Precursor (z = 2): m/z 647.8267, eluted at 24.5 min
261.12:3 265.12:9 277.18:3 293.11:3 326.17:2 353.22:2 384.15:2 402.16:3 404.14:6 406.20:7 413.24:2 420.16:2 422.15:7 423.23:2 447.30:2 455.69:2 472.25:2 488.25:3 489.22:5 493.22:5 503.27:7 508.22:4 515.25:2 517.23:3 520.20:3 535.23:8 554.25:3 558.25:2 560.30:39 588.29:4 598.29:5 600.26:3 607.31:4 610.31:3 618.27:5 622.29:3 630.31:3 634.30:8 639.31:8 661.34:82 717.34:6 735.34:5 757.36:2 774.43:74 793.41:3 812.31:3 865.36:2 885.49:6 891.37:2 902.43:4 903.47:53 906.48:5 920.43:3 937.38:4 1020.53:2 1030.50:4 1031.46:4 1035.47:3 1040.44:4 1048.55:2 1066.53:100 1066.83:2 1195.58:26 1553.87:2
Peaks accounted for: 293.11 internal EY | 404.14 internal EYE-H2O | 406.20 internal YEL | 422.15 internal EYE | 503.27 y(5) | 560.30 y(6) | 598.29 y(11) 2+ | 634.30 b(5) | 639.31 precursor-NH3 2+ | 661.34 y(7) | 717.34 b(6)-H2O | 735.34 b(6) | 774.43 y(8) | 903.47 y(9) | 1066.53 y(10) | 1195.58 y(11)
Assignment: VEYELTGGDALK, 0.99
Formula: C57H91N13O21
Precursor mass error: -4.9 ppm
Matched intensity: 73%
Bonds covered: 7 of 11
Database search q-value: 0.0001
Protein match: Coatomer subunit delta (PDIGIT_LOCUS9472, A0A9W4UJB6)
Location: 408-419
Species: Periconia digitata
Measured neutral mass: 1293.639 Da
Specificity: one end was not made by the enzyme

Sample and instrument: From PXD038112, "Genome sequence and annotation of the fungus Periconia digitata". Species sampled: Periconia digitata. The proteins had been digested by trypsin. Spectra from timsTOF Pro.